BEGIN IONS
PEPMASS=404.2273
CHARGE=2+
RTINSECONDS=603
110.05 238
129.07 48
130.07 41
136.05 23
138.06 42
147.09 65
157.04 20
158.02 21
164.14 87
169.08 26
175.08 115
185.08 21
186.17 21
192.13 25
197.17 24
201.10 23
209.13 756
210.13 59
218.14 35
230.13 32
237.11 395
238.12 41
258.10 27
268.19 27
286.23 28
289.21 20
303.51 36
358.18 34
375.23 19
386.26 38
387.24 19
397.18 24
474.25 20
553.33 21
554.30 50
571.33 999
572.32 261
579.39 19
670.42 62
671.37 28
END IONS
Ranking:
1) HVPVAER - high, 99%
Modifications: none
Elemental formula: C35H58N12O10
Theoretical neutral mass: 806.4399 Da
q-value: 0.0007
Source protein: Desulfoferrodoxin (Ccel_3474, B8I299)
Protein positions: 49-55
Taxon: Ruminiclostridium cellulolyticum
Measured neutral mass: 806.440 Da
Order not fixed by the main ion series: P3-V4, A5-E6
Labelled peaks:
158.02  y1-NH3
175.08  y1
209.13  a2
237.11  b2
358.18  y3-NH3
375.23  y3
553.33  y5-H2O
554.30  y5-NH3
571.33  y5
572.32  y5 13C
670.42  y6
671.37  y6 13C

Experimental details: Experimental condition: organism: Ruminiclostridium cellulolyticum + Desulfovibrio vulgaris + Methanospirillum hungatei + Methanosaeta concilii; strain: H10 + Hildenborough + JF-1 + GP6; material: cells (quad-culture cell pellet); medium: modified VM medium with 10 g/L cellulose. The protease used was trypsin. Precursors were fragmented using HCD; instrument: LTQ Orbitrap Elite. MS2 resolution: low (0.5 m/z tolerance).